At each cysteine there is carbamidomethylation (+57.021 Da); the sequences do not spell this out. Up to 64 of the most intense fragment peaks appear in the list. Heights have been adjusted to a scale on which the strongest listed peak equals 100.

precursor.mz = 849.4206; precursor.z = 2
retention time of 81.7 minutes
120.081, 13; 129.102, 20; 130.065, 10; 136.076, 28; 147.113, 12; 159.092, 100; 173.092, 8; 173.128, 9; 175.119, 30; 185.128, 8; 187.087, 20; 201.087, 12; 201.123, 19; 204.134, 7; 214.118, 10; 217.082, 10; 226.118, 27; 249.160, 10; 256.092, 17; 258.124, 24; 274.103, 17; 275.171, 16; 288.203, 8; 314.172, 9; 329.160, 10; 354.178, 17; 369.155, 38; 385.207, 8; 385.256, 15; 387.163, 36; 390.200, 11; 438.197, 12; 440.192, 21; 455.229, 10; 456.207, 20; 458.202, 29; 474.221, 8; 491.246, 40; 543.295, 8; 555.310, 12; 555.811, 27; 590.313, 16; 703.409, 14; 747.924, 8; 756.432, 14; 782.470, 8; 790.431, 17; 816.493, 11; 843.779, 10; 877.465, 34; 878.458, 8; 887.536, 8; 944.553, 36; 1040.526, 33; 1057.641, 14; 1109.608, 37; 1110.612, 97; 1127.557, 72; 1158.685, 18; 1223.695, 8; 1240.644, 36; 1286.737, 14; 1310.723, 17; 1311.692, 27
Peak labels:
  129.102 y1-H2O
  136.076 imm Y
  147.113 y1
  159.092 imm W
  173.092 a2
  173.128 int(LS-CO)
  185.128 int(AL)
  201.087 b2
  201.123 int(LS)
  204.134 y2
  258.124 int(AW)
  275.171 y3
  329.160 int(AWA)
  369.155 b3-H2O
  387.163 b3
  390.200 y4
  440.192 b4-H2O
  458.202 b4
  474.221 y5-NH3
  491.246 y5
  590.313 y6
  790.431 y8
  877.465 y9
  1040.526 y10
  1127.557 y11
  1240.644 y12
  1311.692 y13
Likeliest peptide: EAWALSYSSLVTDAGK
Estimated probability: 0.99
Molecular formula: C76H116N18O26
Monoisotopic mass: 1696.8308 Da
Error: -2.5 ppm
Intensity explained: 52%
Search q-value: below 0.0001
Protein match: Tetratricopeptide repeat protein (MXAN_0945, Q1DDR7)
Position in protein: 588-603
Protein's organism: Myxococcus xanthus
Looks chimeric with: DTGLSIPTEHFLPIR, 2+, precursor 848.46. Ions: y1 175.119, b2 217.082, b3 274.103, y2 288.203, y3 385.256, y6 782.470, y9 1109.608

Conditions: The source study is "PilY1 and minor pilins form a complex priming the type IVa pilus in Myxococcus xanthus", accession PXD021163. The sample was sourced from Myxococcus xanthus DK 1622. Experimental condition: strain: DK1622 derivative. Peptides were produced with trypsin as the protease. The experiment used Q Exactive as its mass spectrometer.